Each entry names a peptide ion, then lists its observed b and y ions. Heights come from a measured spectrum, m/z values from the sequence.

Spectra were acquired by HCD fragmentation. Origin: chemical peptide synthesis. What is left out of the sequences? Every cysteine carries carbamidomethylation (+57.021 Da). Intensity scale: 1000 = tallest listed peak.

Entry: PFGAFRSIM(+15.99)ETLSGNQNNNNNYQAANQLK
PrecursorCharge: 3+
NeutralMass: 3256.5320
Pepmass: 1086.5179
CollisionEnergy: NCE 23
mz: [147.113, 260.197, 502.298, 573.336, 627.303, 644.373, 727.361, 772.431, 817.388, 876.473, 876.922, 902.920, 933.944, 935.495, 946.436, 990.965, 1047.987, 1049.537, 1053.502, 1105.008, 1162.030, 1163.580, 1243.561, 1277.623, 1307.591, 1366.682, 1391.666, 1505.709]
abundance: [334, 313, 683, 657, 343, 1000, 163, 662, 243, 243, 331, 328, 291, 528, 659, 282, 214, 605, 284, 257, 259, 413, 400, 377, 300, 393, 279, 443]
label: ["y1", "y2", "y4", "y5", "b11^2+", "y6", "b13^2+", "y7", "y14^2+", "b8", "b16^2+", "y16^2+", "b17^2+", "y8", "y17^2+", "b18^2+", "b19^2+", "y9", "y19^2+", "b20^2+", "b21^2+", "y10", "b22^2+", "y11", "b23^2+", "b12", "y12", "y13"]

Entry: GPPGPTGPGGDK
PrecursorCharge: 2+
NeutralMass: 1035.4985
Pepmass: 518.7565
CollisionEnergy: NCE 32
mz: [147.113, 155.081, 252.134, 262.140, 309.156, 364.682, 441.719, 473.235, 490.246, 530.257, 564.278, 631.305, 728.357, 785.379, 882.432]
abundance: [27, 404, 41, 7, 72, 22, 139, 46, 153, 49, 12, 21, 164, 195, 1000]
label: ["y1", "b2", "b3", "y2", "b4", "y8^2+", "y10^2+", "y5", "y11^2+", "y6", "b7", "y7", "y8", "y9", "y10"]

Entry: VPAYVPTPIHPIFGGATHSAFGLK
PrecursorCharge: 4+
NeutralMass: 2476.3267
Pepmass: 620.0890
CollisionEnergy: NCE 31
mz: [147.113, 159.113, 197.128, 260.197, 268.166, 317.218, 380.211, 430.735, 431.229, 464.287, 468.254, 494.764, 513.940, 523.275, 530.297, 535.324, 538.300, 583.986, 596.809, 617.669, 619.333, 622.356, 650.019, 653.351, 683.042, 701.878, 728.398, 737.397, 759.415, 761.076, 770.407, 809.443, 860.462, 875.475, 925.999, 931.500, 938.535, 974.526, 988.521, 1024.060, 1045.542, 1075.594, 1192.611, 1305.695, 1402.748]
abundance: [190, 26, 324, 25, 219, 40, 136, 55, 620, 39, 147, 25, 199, 51, 229, 56, 73, 637, 245, 145, 21, 237, 1000, 73, 271, 823, 44, 62, 89, 26, 207, 56, 49, 394, 91, 57, 71, 586, 34, 55, 82, 28, 101, 22, 118]
label: ["y1", "y3^2+", "b2", "y2", "b3", "y3", "y7^2+", "y8^2+", "b4", "y4", "y14^3+", "y10^2+", "y15^3+", "y11^2+", "b5", "y5", "b10^2+", "y17^3+", "y12^2+", "y18^3+", "b18^3+", "y6", "y19^3+", "y13^2+", "y20^3+", "y14^2+", "b7", "y21^3+", "y7", "y22^3+", "y15^2+", "b16^2+", "y8", "y17^2+", "y18^2+", "y9", "b9", "y19^2+", "y10", "y20^2+", "y11", "b10", "y12", "y13", "y14"]

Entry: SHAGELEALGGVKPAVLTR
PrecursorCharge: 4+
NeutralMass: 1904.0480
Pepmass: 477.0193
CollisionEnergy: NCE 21
mz: [175.119, 328.708, 362.667, 370.905, 389.251, 392.756, 394.584, 398.185, 442.290, 454.727, 470.801, 482.199, 483.238, 499.311, 555.853, 591.372, 595.283, 655.893, 656.409, 709.375, 724.326, 795.363]
abundance: [27, 26, 40, 55, 16, 18, 24, 112, 18, 49, 135, 44, 37, 1000, 186, 174, 101, 36, 79, 24, 124, 269]
label: ["y1", "y6^2+", "b7^2+", "y11^3+", "y3", "y7^2+", "y12^3+", "b8^2+", "y8^2+", "b9^2+", "y9^2+", "b5", "b10^2+", "y10^2+", "y11^2+", "y12^2+", "b6", "y13^2+", "y6", "b15^2+", "b7", "b8"]

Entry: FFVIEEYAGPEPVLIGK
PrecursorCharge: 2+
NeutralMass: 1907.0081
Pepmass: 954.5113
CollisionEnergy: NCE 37
mz: [147.113, 204.134, 295.144, 317.218, 394.213, 430.302, 507.297, 529.371, 626.424, 852.519, 909.540, 980.578, 1143.641, 1272.683, 1401.726, 1514.810]
abundance: [69, 316, 1000, 161, 257, 226, 26, 14, 360, 77, 150, 67, 38, 16, 20, 11]
label: ["y1", "y2", "b2", "y3", "b3", "y4", "b4", "y5", "y6", "y8", "y9", "y10", "y11", "y12", "y13", "y14"]

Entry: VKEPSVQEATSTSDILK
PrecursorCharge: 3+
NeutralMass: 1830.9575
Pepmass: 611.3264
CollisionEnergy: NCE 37
mz: [147.113, 228.171, 260.197, 320.687, 357.213, 373.281, 384.716, 449.237, 454.266, 488.308, 541.298, 575.340, 578.796, 640.366, 676.388, 738.383, 763.420, 768.425, 864.467, 897.468, 935.504, 968.505, 1064.547, 1156.584, 1192.606, 1291.674]
abundance: [482, 464, 649, 61, 605, 363, 144, 85, 20, 243, 441, 485, 49, 379, 615, 19, 1000, 193, 920, 186, 410, 64, 264, 29, 29, 17]
label: ["y1", "b2", "y2", "b6^2+", "b3", "y3", "b7^2+", "b8^2+", "b4", "y4", "b5", "y5", "b11^2+", "b6", "y6", "y14^2+", "y7", "b7", "y8", "b8", "y9", "b9", "y10", "b11", "y11", "y12"]

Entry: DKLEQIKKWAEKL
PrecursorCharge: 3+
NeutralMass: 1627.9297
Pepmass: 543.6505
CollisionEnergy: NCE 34
mz: [132.102, 244.129, 260.197, 357.213, 387.729, 389.239, 428.250, 451.777, 460.277, 486.256, 508.319, 572.348, 585.338, 614.314, 620.856, 636.869, 646.356, 685.377, 693.411, 727.398, 749.425, 774.451, 855.493, 902.546, 1015.630]
abundance: [575, 436, 489, 215, 113, 311, 102, 68, 100, 118, 78, 87, 86, 146, 60, 463, 246, 237, 1000, 248, 142, 199, 105, 73, 79]
label: ["y1", "b2", "y2", "b3", "y6^2+", "y3", "b7^2+", "y7^2+", "y4", "b4", "y8^2+", "y9^2+", "b9^2+", "b5", "b10^2+", "y10^2+", "y5", "b11^2+", "y11^2+", "b6", "b12^2+", "y6", "b7", "y7", "y8"]

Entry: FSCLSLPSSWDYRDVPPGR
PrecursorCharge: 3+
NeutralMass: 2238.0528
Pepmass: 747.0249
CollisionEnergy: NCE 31
mz: [175.119, 235.108, 329.193, 395.138, 426.246, 480.257, 508.222, 525.314, 537.770, 630.810, 640.341, 717.842, 766.368, 805.391, 822.910, 866.426, 922.968, 959.506, 1002.983, 1046.500]
abundance: [83, 54, 13, 84, 96, 237, 13, 193, 15, 16, 17, 34, 1000, 12, 205, 689, 234, 47, 104, 73]
label: ["y1", "b2", "y3", "b3", "y4", "y8^2+", "b4", "y5", "y9^2+", "y10^2+", "y6", "y12^2+", "y13^2+", "b7", "y14^2+", "y15^2+", "y16^2+", "y8", "y17^2+", "y18^2+"]

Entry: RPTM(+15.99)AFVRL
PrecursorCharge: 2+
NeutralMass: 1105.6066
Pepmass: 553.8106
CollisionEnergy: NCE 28
mz: [132.102, 254.161, 287.144, 360.679, 387.271, 410.213, 475.760, 488.263, 502.244, 534.340, 573.281, 605.377, 720.350, 819.418, 950.513]
abundance: [132, 68, 61, 104, 40, 52, 138, 1000, 56, 50, 180, 70, 375, 364, 426]
label: ["y1", "b2", "b5^2+", "b6^2+", "y3", "b7^2+", "y8^2+", "b8^2+", "b4", "y4", "b5", "y5", "b6", "b7", "y8"]

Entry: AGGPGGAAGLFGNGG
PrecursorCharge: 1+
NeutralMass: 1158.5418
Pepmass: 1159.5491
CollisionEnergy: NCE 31
mz: [340.162, 397.183, 468.220, 539.257, 692.336, 709.363, 856.431, 974.469]
abundance: [308, 628, 1000, 357, 342, 772, 356, 434]
label: ["b5", "b6", "b7", "b8", "y8", "b10", "b11", "y12"]

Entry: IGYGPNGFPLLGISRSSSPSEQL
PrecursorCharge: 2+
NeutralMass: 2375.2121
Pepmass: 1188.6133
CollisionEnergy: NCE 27
mz: [260.160, 573.288, 602.293, 659.315, 660.320, 747.352, 806.383, 834.384, 903.436, 990.485, 993.518, 1016.520, 1022.029, 1059.037, 1077.517, 1103.561, 1123.066, 1129.604, 1132.071, 1190.601, 1247.623, 1299.710, 1360.707, 1570.844]
abundance: [79, 977, 158, 52, 273, 55, 784, 40, 73, 130, 631, 150, 755, 250, 469, 357, 513, 211, 215, 151, 790, 124, 199, 1000]
label: ["y2", "y5", "b6", "b7", "y6", "y7", "b8", "y8", "b9", "y9", "y19^2+", "b10", "y20^2+", "b21^2+", "y10", "y21^2+", "b22^2+", "b11", "y22^2+", "y11", "y12", "b13", "y13", "y15"]

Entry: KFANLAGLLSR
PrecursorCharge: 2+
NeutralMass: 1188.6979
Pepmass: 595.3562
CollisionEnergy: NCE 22
mz: [175.119, 262.151, 276.171, 347.208, 375.235, 461.251, 488.319, 531.309, 545.341, 574.335, 616.378, 645.372, 702.393, 729.462, 815.477, 843.505, 914.542, 928.561, 1015.594, 1061.610]
abundance: [68, 107, 286, 123, 115, 76, 21, 146, 456, 326, 892, 210, 24, 210, 52, 284, 719, 61, 25, 1000]
label: ["y1", "y2", "b2", "b3", "y3", "b4", "y4", "y10^2+", "y5", "b5", "y6", "b6", "b7", "y7", "b8", "y8", "y9", "b9", "b10", "y10"]

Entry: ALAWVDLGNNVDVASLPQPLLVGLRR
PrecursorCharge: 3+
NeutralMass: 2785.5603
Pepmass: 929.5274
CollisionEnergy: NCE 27
mz: [175.119, 185.128, 256.166, 442.245, 462.311, 541.313, 574.867, 631.409, 656.340, 674.925, 710.443, 759.978, 769.424, 817.491, 981.068, 1009.579, 1066.121, 1123.634, 1173.169, 1266.208, 1301.727]
abundance: [118, 263, 297, 248, 104, 173, 189, 41, 94, 64, 60, 183, 93, 137, 167, 780, 384, 1000, 681, 170, 192]
label: ["y1", "b2", "b3", "b4", "y8^2+", "b5", "y10^2+", "y11^2+", "b6", "y12^2+", "y13^2+", "y14^2+", "b7", "y15^2+", "y18^2+", "y19^2+", "y20^2+", "y21^2+", "y22^2+", "y23^2+", "y24^2+"]

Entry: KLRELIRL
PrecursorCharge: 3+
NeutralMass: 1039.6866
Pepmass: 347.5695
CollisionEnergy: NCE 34
mz: [132.102, 199.647, 201.147, 242.186, 257.689, 264.169, 288.203, 320.711, 322.211, 377.253, 400.261, 401.287, 455.303, 456.803, 514.371, 640.414, 643.414, 753.498, 799.515]
abundance: [16, 1, 2, 1, 1, 2, 71, 2, 28, 10, 1000, 72, 1, 753, 24, 1, 38, 1, 1]
label: ["y1", "b3^2+", "y3^2+", "b2", "y4^2+", "b4^2+", "y2", "b5^2+", "y5^2+", "b6^2+", "y6^2+", "y3", "b7^2+", "y7^2+", "y4", "b5", "y5", "b6", "y6"]